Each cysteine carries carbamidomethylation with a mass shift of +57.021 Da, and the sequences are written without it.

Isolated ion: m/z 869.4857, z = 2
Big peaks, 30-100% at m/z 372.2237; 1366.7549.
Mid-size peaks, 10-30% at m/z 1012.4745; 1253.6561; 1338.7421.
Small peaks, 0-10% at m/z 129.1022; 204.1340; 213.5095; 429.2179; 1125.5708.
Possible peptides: {"TGRNPQTGAEIKIPAGK": "90%"}
Modified residues: none
Calculated mass: 1736.9533 Da
Explained intensity: 97%
Source protein: HU family DNA-binding protein (NMQ05_17290, A0ACD4B633)
Residues: 64-80
Measured neutral mass: 1736.957 Da
Labelled peaks:
129.1022	y1-H2O
204.1340	y2
372.2237	y4
429.2179	b4
1012.4745	b10
1125.5708	b11
1253.6561	b12
1338.7421	a13
1366.7549	b13

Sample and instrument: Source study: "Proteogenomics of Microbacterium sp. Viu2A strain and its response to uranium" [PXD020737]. Sample from Microbacterium sp. Experimental condition: strain: Viu2A. Proteins were digested with trypsin. Instrument used: Q Exactive HF.